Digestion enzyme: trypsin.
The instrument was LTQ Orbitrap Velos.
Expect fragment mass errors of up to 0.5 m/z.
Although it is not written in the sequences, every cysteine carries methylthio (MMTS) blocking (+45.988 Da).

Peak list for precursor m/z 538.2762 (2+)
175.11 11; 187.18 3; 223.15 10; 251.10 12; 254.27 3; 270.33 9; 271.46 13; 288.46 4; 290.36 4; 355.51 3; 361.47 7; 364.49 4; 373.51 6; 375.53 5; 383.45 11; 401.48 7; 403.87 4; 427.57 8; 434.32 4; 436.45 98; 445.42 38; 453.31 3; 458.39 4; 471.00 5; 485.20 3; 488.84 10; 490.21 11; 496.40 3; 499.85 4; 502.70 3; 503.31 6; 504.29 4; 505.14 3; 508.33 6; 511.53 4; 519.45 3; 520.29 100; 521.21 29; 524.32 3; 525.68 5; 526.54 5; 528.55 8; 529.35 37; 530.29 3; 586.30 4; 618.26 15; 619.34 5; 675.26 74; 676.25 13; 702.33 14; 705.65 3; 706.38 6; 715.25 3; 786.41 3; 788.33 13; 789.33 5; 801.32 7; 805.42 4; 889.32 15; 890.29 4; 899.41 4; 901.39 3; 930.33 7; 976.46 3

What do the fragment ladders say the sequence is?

Precursor m/z = 538.2762, charge = 2+, neutral mass = 1074.538 Da.

The y ladder begins at 19.018 (water plus a proton) and is read from the C-terminus:
y1 175.11: +156.09 = R
y(n) 490.21: +315.10 = a gap that could be E + W
y(n) 618.26: +128.05 = K/Q
y(n) 675.26: +57.00 = G
y(n) 788.33: +113.07 = L/I
y(n) 889.32: +100.99 = T
y(n) 976.46: +87.14 = S
End of the y ladder to MH+: 99.09 = V

b series, reading in from the N-terminus, initial value a proton (1.007):
b(n) 187.18: +186.17 = a gap that could be W, or A + D, or E + G, or S + V
b(n) 458.39: +271.21 = a gap that could be D + R
b(n) 586.30: +127.91 = K/Q
b(n) 715.25: +128.95 = E
b(n) 786.41: +71.16 = A
b(n) 901.39: +114.98 = D
Whole peptide (MH+, less water) minus the last b ion: 156.14 = R

Match: VSTLGQEADR, calculated mass 1074.531 Da. These steps cannot tell L from I or K from Q.

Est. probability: 90%
Annotated peaks:
ion	m/z
y1	175.11
b2	187.18
y8-H2O 2+	436.45
y8 2+	445.42
b5	458.39
y9 2+	488.84
y4	490.21
p-H2O 2+	529.35
b6	586.30
y5	618.26
y5 iso1	619.34
y6	675.26
y6 iso1	676.25
b7	715.25
b8	786.41
y7	788.33
y7 iso1	789.33
y8	889.32
y8 iso1	890.29
b9	901.39
y9	976.46